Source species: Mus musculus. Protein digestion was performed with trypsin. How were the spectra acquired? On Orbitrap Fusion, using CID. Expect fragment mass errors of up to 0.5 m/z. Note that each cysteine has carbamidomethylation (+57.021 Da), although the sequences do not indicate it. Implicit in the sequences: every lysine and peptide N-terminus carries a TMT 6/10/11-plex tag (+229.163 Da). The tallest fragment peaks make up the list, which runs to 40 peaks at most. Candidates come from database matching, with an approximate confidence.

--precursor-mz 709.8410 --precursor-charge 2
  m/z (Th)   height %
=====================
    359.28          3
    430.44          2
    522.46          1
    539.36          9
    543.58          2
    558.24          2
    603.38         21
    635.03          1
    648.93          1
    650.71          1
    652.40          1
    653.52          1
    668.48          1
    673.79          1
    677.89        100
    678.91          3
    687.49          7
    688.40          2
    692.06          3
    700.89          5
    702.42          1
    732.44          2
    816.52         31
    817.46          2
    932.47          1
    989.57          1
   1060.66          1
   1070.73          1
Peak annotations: 603.38: y5, 732.44: y6 +E, 359.28: b1 +E, 687.49: b5, 816.52: b6 +E, 700.89: p-H2O++, 688.40: b5 M+1, 817.46: b6 M+1
Ranking:
- EAGAEEPPSM[Oxidation]R (confidence 0.99)
Chemical formula: C55[13C]4H96N15[15N]O22S; Calculated mass: 1417.6710 Da; Share of listed intensity explained: 35%; Protein: Myosin XVIIIb (Myo18b, E9PV66); Position in protein: 1106-1116; Protein's organism: Mus musculus